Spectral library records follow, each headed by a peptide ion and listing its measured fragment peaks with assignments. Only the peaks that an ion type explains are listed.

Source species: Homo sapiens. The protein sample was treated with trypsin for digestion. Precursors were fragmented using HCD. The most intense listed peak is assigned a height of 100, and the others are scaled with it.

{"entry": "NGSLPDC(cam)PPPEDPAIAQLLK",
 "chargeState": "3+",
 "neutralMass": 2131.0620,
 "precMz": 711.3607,
 "Mz": [129.103, 130.087, 147.113, 172.072, 173.129, 199.181, 201.124, 213.088, 227.176, 241.093, 259.105, 354.178, 373.118, 427.280, 439.182, 536.236, 572.378, 646.368, 685.462, 694.892, 744.299, 756.498, 853.551, 968.576, 1194.674, 1291.729],
 "i": [76.2, 31.6, 66.3, 36.0, 30.9, 44.7, 41.7, 35.1, 38.2, 89.3, 43.9, 49.5, 57.2, 56.7, 32.3, 69.0, 39.6, 60.9, 37.5, 57.5, 27.6, 27.9, 100.0, 25.7, 56.6, 40.5],
 "ion": ["y1-H2O", "y1-NH3", "y1", "b2", "int SL-CO", "int LL-CO", "int SL", "int PD", "int LL", "b3-H2O", "b3", "b4-H2O", "int PDC(cam)", "y8++", "int PPED", "int PPPED", "y5", "y12++", "y6", "y13++", "b7", "y7", "y8", "y9", "y11", "y12"]}
Est. probability: 0.99

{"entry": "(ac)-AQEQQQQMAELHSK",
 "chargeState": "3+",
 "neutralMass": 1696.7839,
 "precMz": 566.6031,
 "Mz": [101.071, 110.071, 129.103, 130.087, 147.114, 224.104, 234.147, 242.115, 371.160, 371.206, 484.294, 610.260, 613.338, 627.286, 684.368, 720.347, 815.406, 943.489],
 "i": [67.0, 42.3, 100.0, 21.6, 34.0, 48.5, 23.3, 42.7, 27.0, 45.9, 34.7, 21.0, 43.3, 27.7, 83.3, 20.4, 72.8, 30.6],
 "ion": ["Imm-Q", "Imm-H", "y1-H2O", "y1-NH3", "y1", "b2-H2O", "y2", "b2", "b3", "y3", "y4", "b5-NH3", "y5", "b5", "y6", "y12-NH3++", "y7", "y8"]}
Est. probability: 0.99

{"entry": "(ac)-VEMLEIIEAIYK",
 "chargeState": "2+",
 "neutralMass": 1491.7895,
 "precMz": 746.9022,
 "Mz": [129.102, 130.086, 136.076, 147.113, 217.137, 227.175, 243.134, 245.131, 271.129, 310.177, 314.171, 356.218, 374.174, 402.169, 423.260, 427.254, 494.296, 515.252, 623.339, 644.296, 736.427, 849.510, 978.551],
 "i": [28.6, 11.0, 23.3, 19.7, 12.7, 9.8, 32.5, 8.9, 100.0, 34.3, 27.0, 18.8, 23.0, 49.0, 14.9, 16.4, 16.2, 18.7, 12.0, 10.3, 19.4, 13.1, 11.9],
 "ion": ["y1-H2O", "y1-NH3", "Imm-Y", "y1", "int ML-CO", "int II", "a2", "int ML", "b2", "y2", "int IEA", "int LEI", "a3", "b3", "y3", "int IIEA", "y4", "b4", "y5", "b5", "y6", "y7", "y8"]}
Est. probability: 0.99